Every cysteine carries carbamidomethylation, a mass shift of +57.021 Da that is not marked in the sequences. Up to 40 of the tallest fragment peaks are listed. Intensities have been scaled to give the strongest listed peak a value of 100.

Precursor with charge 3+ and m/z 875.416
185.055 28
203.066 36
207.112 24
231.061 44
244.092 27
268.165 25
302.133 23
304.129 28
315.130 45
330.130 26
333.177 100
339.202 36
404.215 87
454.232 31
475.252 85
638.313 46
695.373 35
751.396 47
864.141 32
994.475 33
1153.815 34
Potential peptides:
- DDVSSFVDPGLALQDAQDLYAAGEK 90%
Chemical formula: C114H174N28O43
Share of listed intensity explained: 76%
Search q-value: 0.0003
From protein: Annexin A8 (ANXA8, P13928)
Peak assignments:
185.055 28 unassigned
203.066 36 a2
207.112 24 unassigned
231.061 44 b2
244.092 27 int. QD
268.165 25 int. PGL
302.133 23 a3
304.129 28 unassigned
315.130 45 int. QDA
330.130 26 b3
333.177 100 y3
339.202 36 int. PGLA
404.215 87 y4
454.232 31 unassigned
475.252 85 y5
638.313 46 y6
695.373 35 unassigned
751.396 47 y7
864.141 32 unassigned
994.475 33 y9
1153.815 34 unassigned

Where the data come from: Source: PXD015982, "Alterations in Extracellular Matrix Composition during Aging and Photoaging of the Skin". The origin of the sample is Homo sapiens. Sample details: material: skin, inner arm (sun-protected); extract: cellular fraction (NaCl/CHAPS). The peptides come from proteins digested with trypsin. MS/MS acquired on LTQ Orbitrap Velos.